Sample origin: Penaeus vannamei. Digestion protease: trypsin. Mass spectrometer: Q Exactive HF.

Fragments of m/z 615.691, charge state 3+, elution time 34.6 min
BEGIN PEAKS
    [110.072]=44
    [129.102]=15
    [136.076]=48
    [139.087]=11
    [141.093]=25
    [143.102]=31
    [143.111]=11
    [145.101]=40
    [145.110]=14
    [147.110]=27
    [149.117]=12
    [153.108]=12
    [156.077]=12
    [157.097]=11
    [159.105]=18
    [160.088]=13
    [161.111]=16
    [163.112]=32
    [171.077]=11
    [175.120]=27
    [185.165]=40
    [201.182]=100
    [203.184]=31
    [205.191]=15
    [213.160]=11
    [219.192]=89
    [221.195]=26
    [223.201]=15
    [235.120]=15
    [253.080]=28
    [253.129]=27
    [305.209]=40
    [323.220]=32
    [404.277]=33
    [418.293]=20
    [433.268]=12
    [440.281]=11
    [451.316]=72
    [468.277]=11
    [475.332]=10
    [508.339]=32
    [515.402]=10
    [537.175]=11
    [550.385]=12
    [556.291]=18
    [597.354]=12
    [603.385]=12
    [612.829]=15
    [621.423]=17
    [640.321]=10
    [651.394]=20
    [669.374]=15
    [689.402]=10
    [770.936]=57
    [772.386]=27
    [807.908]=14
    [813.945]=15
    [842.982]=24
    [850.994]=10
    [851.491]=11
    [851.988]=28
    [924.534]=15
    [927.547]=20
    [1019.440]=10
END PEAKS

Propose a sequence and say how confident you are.
[+304.2054]-YGDREVSILGK[+304.2054] [0.99]

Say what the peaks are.
136.076,imm Y
440.281,a1
451.316,y1
468.277,b1
508.339,y2
556.291,b7(2+)
603.385,y8(2+)
612.829,b8(2+)
621.423,y3
640.321,b3
669.374,b9(2+)
689.402,y10(2+)

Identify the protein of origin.
Beta-1,3-glucan-binding protein (C7M84_011247, A0A3R7M1N6), residues 37 to 47 (not unique: other genes encoding it, 1).

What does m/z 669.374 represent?
The identity of the m/z 669.374 peak is b9(2+): the first 9 residues (YGDREVSIL), charge 2+.